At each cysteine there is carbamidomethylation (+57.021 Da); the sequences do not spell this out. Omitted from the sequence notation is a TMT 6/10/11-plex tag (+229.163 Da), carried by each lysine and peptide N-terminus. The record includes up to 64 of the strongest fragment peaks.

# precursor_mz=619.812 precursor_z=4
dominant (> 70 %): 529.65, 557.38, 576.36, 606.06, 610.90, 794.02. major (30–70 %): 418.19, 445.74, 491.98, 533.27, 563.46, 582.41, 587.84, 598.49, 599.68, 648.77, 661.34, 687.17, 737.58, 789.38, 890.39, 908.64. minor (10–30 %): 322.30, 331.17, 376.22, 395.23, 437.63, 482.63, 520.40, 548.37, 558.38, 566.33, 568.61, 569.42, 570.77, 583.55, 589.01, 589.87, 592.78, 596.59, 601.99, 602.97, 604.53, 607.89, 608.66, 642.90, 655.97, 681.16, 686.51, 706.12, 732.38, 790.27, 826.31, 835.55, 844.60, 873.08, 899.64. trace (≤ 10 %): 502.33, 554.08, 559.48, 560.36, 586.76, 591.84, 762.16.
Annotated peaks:
mz,ion
331.17,y6++
395.23,y8++
418.19,y4+
445.74,y9++
502.33,y10++
533.27,y5+
563.46,b12+++
655.97,b9++
661.34,y6+
687.17,b16+++
732.38,y7+
737.58,b10++
789.38,y8+
790.27,y8+ iso1
794.02,b11++
835.55,b12-H2O++
844.60,b12++
873.08,b13++
890.39,y9+
908.64,b14++
Putative peptide: MTSHPVHQYYLTGAQDGSVR, probability 0.99
Modified residues: only the fixed ones
Molecular formula: C105[13C]4H167N30[15N]O33S
Theoretical neutral mass: 2475.2168 Da
Bond coverage: 8 of 19
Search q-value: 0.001
From protein: DmX-like protein 2 (DMXL2, Q8TDJ6)
Residues: 2769-2788
Species: Homo sapiens
Measured neutral mass: 2475.219 Da
Residues the ladder does not order: M1-Y9, G17-R20

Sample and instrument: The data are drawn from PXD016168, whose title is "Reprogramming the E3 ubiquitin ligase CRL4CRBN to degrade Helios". Sample organism: Homo sapiens. Recorded for this sample: run type: fraction series; strain: Jurkat; material: cells; health: T-cell acute lymphoblastic leukemia cell line; time: 4 hours; tmt channels: vehicle (DMSO) x3, ALV1 1 µM, ALV2 1 µM; fraction: 7. Proteins were subjected to digestion with trypsin. The instrument was Orbitrap Fusion Lumos, and the fragmentation method was CID. Fragment m/z values are accurate only to about 0.5.